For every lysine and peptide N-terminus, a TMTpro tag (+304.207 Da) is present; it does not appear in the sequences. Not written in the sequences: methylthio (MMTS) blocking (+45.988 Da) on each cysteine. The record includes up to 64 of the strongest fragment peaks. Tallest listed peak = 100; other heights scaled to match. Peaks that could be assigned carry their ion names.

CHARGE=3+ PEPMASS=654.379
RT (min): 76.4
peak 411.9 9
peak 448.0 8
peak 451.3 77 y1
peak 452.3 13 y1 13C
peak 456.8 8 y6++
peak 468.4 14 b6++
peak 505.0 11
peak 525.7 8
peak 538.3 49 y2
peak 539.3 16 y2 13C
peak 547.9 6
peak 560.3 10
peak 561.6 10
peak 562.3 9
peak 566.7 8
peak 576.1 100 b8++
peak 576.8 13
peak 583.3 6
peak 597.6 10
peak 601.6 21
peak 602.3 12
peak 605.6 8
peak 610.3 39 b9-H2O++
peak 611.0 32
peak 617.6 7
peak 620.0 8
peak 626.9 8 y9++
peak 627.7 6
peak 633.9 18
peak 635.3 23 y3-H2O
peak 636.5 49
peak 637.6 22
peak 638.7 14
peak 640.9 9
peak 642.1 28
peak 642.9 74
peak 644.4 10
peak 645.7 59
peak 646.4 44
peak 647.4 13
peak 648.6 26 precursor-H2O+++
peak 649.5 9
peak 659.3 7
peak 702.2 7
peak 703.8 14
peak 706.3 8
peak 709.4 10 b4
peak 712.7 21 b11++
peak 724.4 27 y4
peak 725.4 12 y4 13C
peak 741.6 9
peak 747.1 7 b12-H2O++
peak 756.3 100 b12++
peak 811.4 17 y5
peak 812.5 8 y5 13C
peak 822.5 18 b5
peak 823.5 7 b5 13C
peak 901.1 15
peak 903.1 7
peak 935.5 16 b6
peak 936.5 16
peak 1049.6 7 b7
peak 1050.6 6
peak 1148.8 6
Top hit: GSFLLLNTSADSK [99%]
Bond coverage: 8 of 12
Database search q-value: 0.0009
From protein: ALK tyrosine kinase receptor (ALK, Q9UM73)
Species: Homo sapiens
Residues whose order the peaks leave open: G1-L4, A10-D11

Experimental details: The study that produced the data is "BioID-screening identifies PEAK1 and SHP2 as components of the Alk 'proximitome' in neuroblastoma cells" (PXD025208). Sampled organism(s): Homo sapiens. The sample: strain: neuroblastoma cell line expressing inducible ALK-BirA*; material: cells; extract: streptavidin pull-down of biotinylated proteins. The digestion used trypsin. Measured on Orbitrap Fusion Lumos (CID). Fragment m/z values are accurate only to about 0.5.